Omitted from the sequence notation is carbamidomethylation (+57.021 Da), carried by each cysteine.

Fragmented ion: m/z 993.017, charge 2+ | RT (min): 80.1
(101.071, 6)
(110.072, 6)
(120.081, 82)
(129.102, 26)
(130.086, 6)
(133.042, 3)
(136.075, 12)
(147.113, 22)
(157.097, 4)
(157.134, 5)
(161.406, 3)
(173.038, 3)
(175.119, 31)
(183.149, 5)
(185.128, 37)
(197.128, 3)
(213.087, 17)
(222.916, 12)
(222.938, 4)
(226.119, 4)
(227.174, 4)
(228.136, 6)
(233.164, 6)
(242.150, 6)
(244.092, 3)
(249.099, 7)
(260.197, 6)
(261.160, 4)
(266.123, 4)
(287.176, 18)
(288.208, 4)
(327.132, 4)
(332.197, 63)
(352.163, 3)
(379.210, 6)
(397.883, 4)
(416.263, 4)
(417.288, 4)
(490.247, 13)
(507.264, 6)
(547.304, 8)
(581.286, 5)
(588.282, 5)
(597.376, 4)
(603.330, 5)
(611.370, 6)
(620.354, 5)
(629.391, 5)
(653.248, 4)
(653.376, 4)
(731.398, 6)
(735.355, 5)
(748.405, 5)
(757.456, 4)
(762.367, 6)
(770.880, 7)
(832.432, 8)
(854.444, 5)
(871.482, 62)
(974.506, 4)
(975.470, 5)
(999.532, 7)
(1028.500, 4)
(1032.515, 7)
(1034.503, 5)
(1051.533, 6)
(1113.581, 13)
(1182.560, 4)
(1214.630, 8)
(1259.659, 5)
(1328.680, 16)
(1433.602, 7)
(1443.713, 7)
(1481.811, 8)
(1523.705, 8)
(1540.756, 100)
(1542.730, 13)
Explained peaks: y1+ 175.12; y2+ 288.21; y3+ 416.26; y4+ 547.30; y7+ 871.48; y8+ 999.53; y9+ 1113.58; y10+ 1214.63; y11+ 1328.68; y12+ 1443.71; y13+ 1540.76; y13++ 770.88; b2+ 185.13; b3+ 332.20; y13-NH3++ 762.37; b8-H2O+ 854.44; a2+ 157.13; int. PD 213.09; int. QP 226.12; int. NI 228.14; int. FL-CO 233.16; int. QL 242.15; int. FL 261.16; int. PDN 327.13; imm. Q 101.07; imm. F 120.08
Best hit: LAFLPDNTNQPNIMQLR 99%
Formula: C87H141N25O26S | Monoisotopic mass: 1984.0200 Da | Share of listed intensity explained: 61% | Bonds covered: 13 of 16 | Protein: Protein transport protein Sec31A (SEC31A, O94979) | Neutral mass: 1984.019 Da

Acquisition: Derived from Homo sapiens. Experimental condition: material: liver tissue; method: LC-MS/MS, Q Exactive HF. Method used for fragmentation: HCD.